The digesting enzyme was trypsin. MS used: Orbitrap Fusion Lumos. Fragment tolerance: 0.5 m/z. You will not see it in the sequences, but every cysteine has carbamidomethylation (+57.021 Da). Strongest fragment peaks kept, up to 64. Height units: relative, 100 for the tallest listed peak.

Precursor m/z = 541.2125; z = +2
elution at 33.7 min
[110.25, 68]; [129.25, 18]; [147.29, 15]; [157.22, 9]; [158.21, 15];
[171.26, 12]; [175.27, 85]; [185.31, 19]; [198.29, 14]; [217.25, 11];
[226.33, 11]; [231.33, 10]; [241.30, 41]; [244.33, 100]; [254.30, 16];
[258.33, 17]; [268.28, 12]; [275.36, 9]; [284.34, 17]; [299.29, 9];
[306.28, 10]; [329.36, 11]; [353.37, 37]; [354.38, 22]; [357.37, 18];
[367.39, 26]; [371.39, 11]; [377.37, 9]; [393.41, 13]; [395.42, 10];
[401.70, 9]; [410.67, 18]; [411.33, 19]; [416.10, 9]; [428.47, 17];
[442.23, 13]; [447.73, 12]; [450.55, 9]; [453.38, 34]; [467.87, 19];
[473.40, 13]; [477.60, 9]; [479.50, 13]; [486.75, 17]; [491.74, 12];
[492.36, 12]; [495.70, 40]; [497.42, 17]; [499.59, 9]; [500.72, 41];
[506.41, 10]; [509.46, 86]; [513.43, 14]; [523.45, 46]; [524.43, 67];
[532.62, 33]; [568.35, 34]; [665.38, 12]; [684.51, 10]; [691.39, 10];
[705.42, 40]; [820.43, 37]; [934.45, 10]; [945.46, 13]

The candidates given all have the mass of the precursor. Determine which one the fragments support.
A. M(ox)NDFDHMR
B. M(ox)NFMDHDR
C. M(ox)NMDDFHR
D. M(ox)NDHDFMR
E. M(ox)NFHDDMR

Selected: D, M(ox)NDHDFMR. The b and y ion matches total 10 for A, 5 for B, 6 for C, 12 for D and 7 for E.

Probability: 99%
Explained peaks: 175.27 [y(1)] | 306.28 [y(2)] | 453.38 [y(3)] | 568.35 [y(4)] | 705.42 [y(5)] | 353.37 [y(5)++] | 820.43 [y(6)] | 934.45 [y(7)] | 467.87 [y(7)++] | 157.22 [y(1)-H2O] | 158.21 [y(1)-NH3] | 532.62 [prec-H2O++] | 110.25 [H immonium]